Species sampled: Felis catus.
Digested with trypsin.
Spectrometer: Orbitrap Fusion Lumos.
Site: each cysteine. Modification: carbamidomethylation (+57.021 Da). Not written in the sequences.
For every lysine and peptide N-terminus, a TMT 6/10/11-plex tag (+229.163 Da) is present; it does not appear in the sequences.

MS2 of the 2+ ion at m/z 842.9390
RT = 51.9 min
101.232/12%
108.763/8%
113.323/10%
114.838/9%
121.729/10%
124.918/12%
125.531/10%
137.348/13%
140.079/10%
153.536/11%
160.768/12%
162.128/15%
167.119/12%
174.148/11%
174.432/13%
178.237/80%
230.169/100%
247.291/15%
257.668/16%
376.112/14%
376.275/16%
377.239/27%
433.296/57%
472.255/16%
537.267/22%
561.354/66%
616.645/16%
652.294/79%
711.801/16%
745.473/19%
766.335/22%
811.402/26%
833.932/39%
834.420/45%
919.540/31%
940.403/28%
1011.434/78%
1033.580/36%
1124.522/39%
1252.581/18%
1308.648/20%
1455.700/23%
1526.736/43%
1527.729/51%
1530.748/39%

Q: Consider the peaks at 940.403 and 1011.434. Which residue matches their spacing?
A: The spacing comes out at 71.031. That corresponds to alanine (A), residue mass 71.037.

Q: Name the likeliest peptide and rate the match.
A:
  FCDNSSAIQGK, probability 0.99

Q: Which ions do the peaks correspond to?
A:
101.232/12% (?)
108.763/8% (?)
113.323/10% (?)
114.838/9% (?)
121.729/10% (?)
124.918/12% (?)
125.531/10% (?)
137.348/13% (?)
140.079/10% (?)
153.536/11% (?)
160.768/12% (?)
162.128/15% (?)
167.119/12% (?)
174.148/11% (?)
174.432/13% (?)
178.237/80% (?)
230.169/100% (whole tag)
247.291/15% (?)
257.668/16% (?)
376.112/14% (?)
376.275/16% (y1)
377.239/27% (b1)
433.296/57% (y2)
472.255/16% (?)
537.267/22% (b2)
561.354/66% (y3)
616.645/16% (?)
652.294/79% (b3)
711.801/16% (?)
745.473/19% (y5)
766.335/22% (b4)
811.402/26% (?)
833.932/39% (precursor-H2O++)
834.420/45% (precursor-NH3++)
919.540/31% (y7)
940.403/28% (b6)
1011.434/78% (b7)
1033.580/36% (y8)
1124.522/39% (b8)
1252.581/18% (b9)
1308.648/20% (y10)
1455.700/23% (?)
1526.736/43% (?)
1527.729/51% (?)
1530.748/39% (?)

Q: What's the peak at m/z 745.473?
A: Peak at m/z 745.473, assigned y5: the last 5 residues (AIQGK), charge 1+.

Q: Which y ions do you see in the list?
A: y1, y2, y3, y5, y7, y8 and y10.